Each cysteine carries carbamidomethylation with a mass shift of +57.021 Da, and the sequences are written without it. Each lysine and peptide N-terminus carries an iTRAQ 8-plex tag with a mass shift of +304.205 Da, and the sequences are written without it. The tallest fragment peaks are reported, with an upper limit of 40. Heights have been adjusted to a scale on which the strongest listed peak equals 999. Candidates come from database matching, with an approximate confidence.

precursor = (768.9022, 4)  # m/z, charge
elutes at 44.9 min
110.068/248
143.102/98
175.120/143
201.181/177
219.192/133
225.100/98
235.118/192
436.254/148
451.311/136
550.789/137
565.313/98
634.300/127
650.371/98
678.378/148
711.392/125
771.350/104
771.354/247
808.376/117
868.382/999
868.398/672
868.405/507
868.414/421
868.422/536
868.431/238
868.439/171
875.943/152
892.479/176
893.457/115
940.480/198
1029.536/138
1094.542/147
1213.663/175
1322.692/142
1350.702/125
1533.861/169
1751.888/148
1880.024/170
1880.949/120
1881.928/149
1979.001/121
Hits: {"MEIVDHALHALTDEVIIPHSGWER": 0.99}
Modifications: only the fixed ones
Elemental formula: C130[13C]7H214N37[15N]O40S
Theoretical neutral mass: 3071.5805 Da
Explained intensity: 37%
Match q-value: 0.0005
Protein match: Catenin delta 1 (CTNND1, A0ABI8A0H2)
Interpreted peaks: {"immonium H": 110.068, "y1": 175.120, "b1": 436.254, "b7 2+": 550.789, "y5": 634.300, "b3": 678.378, "b10 2+": 711.392, "y6": 771.354, "y7": 868.405, "b13 2+": 875.943, "b5": 892.479, "b14 2+": 940.480, "b6": 1029.536, "b8": 1213.663, "y11": 1322.692, "b9": 1350.702, "b15": 1979.001}

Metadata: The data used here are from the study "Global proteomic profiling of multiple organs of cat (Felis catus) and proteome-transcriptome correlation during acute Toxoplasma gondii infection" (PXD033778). The sample was taken from Felis catus. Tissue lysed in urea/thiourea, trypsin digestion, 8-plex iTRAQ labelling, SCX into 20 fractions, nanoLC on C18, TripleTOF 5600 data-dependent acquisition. Sample conditions: time: 7 days post-infection. Digestion enzyme: trypsin. The instrument in this experiment was TripleTOF 5600.